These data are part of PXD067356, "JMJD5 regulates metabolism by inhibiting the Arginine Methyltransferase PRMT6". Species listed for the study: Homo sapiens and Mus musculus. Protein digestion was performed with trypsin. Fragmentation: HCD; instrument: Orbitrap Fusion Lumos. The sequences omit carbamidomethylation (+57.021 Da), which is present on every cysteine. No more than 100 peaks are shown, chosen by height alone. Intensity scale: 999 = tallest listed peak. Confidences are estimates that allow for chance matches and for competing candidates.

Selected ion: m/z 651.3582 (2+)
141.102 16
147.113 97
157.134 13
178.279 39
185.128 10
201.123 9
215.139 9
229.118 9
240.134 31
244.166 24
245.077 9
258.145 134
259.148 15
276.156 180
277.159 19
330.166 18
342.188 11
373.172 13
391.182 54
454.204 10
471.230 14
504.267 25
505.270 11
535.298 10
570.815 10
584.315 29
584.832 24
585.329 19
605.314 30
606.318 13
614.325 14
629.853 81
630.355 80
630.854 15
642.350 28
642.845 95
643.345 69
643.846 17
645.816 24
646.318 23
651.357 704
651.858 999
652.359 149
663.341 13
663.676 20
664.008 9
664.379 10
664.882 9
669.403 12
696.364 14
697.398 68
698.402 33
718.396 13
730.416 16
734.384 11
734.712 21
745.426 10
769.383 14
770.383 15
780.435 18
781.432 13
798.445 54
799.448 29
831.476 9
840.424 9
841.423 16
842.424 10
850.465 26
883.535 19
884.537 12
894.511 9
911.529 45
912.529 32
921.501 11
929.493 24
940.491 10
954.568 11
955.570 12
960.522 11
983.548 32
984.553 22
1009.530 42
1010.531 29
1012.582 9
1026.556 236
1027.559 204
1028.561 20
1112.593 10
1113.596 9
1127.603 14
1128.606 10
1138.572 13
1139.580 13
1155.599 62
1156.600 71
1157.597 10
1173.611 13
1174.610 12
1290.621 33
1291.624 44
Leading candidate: [Carbamyl]-AARELLTLDEK - 85%; alternatively something else - 15%
Modifications: carbamylation on the N-terminus; Formula: C55H96N16O20; Theoretical neutral mass: 1300.6987 Da; Mass error: +2.4 ppm; Share of listed intensity explained: 81%; Bond coverage: 8 of 10; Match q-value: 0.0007; Precursor neutral mass: 1300.702 Da
Fragment ions: 147.113 y1, 201.123 int LD-CO, 215.139 int LT, 229.118 int LD, 245.077 int DE, 258.145 y2-H2O, 259.148 y2-H2O iso1, 276.156 y2, 277.159 y2 iso1, 330.166 int TLD, 342.188 b3, 373.172 y3-H2O, 391.182 y3, 454.204 b4-NH3, 471.230 b4, 504.267 y4, 505.270 y4 iso1, 584.315 b5, 605.314 y5, 606.318 y5 iso1, 642.350 precursor-H2O²⁺, 642.845 precursor-NH3²⁺, 643.345 precursor-NH3²⁺ iso1, 643.846 precursor-NH3²⁺ iso2, 651.357 precursor²⁺, 651.858 precursor²⁺ iso1, 652.359 precursor²⁺ iso2, 669.403 a6, 697.398 b6, 698.402 b6 iso1, 718.396 y6, 780.435 b7-H2O, 781.432 b7-H2O iso1, 798.445 b7, 799.448 b7 iso1, 831.476 y7, 883.535 a8, 884.537 a8 iso1, 894.511 b8-NH3, 911.529 b8, 912.529 b8 iso1, 960.522 y8, 1009.530 b9-NH3, 1010.531 b9-NH3 iso1, 1026.556 b9, 1027.559 b9 iso1, 1028.561 b9 iso2, 1127.603 a10, 1128.606 a10 iso1, 1138.572 b10-NH3, 1139.580 b10-NH3 iso1, 1155.599 b10, 1156.600 b10 iso1, 1157.597 b10 iso2